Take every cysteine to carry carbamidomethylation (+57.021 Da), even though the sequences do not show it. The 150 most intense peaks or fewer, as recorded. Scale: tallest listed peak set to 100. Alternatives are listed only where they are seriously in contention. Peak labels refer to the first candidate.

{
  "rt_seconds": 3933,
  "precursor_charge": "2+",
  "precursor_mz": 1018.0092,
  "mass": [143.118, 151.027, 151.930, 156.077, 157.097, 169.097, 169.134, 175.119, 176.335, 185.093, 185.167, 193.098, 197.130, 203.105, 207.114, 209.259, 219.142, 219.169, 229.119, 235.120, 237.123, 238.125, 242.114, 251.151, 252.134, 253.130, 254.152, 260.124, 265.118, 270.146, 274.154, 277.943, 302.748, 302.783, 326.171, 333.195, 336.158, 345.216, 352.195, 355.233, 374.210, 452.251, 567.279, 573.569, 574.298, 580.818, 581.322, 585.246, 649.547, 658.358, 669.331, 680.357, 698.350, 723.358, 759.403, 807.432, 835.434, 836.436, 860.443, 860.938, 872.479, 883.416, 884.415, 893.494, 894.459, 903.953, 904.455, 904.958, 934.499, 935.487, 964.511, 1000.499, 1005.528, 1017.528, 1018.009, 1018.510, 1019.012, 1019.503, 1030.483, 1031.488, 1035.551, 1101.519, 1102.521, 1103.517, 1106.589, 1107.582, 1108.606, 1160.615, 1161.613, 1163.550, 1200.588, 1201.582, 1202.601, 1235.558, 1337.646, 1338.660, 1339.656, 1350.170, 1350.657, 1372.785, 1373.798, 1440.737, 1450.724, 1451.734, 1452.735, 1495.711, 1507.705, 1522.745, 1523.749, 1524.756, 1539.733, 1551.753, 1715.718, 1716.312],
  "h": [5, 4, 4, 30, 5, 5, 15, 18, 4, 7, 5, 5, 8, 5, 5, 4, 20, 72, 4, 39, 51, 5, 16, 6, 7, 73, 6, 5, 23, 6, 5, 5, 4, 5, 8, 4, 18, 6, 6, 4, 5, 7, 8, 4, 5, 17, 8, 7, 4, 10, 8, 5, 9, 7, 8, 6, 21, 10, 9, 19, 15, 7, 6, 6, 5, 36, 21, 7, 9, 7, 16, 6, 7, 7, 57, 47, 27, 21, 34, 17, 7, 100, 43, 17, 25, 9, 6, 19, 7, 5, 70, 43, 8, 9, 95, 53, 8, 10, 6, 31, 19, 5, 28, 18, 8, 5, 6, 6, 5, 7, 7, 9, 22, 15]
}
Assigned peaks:
1101.519 y9
1337.646 y11
1200.588 y10
1018.009 precursor++
1338.660 y11 iso1
1018.510 precursor++ iso1
1201.582 y10 iso1
1102.521 y9 iso1
903.953 y16++
1030.483 y8
1450.724 y12
1019.012 precursor++ iso2
904.455 y16++ iso1
835.434 b8
860.938 y15++ iso1
175.119 y1
1451.734 y12 iso1
1103.517 y9 iso2
1031.488 y8 iso1
836.436 b8 iso1
860.443 y15++
934.499 b9
1339.656 y11 iso2
669.331 y11++
567.279 b6-H2O
1452.735 y12 iso2
252.134 internal-PAT-H2O
883.416 y7
585.246 y4
904.958 y16++ iso2
1005.528 b10
884.415 y7 iso1
270.146 internal-PAT
680.357 b7-H2O
229.119 b2
Putative IDs:
* LDSPATLHVAFNALSCYR - 99%
Precursor error: +2.2 ppm
Intensity explained: 49%
Cleavages seen: 10 of 17
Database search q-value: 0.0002
Protein match: E1 ubiquitin-activating enzyme (Uba1, Q8T0L3)
Residues: 468-485
Neutral mass: 2034.004 Da
Order taken from the database: L1-D2, P4-T6, N12-L14, S15-Y17

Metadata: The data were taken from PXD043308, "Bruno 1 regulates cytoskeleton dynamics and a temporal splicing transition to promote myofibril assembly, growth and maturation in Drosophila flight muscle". The sample is from Drosophila melanogaster. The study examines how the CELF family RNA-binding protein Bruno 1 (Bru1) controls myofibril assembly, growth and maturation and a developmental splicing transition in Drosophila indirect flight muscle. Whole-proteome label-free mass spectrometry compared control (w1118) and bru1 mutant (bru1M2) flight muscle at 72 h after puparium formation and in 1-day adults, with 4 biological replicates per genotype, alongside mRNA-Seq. Sample conditions: material: flight muscle. Digestion of the proteins employed trypsin. Spectra were acquired by HCD fragmentation; the instrument was Q Exactive HF.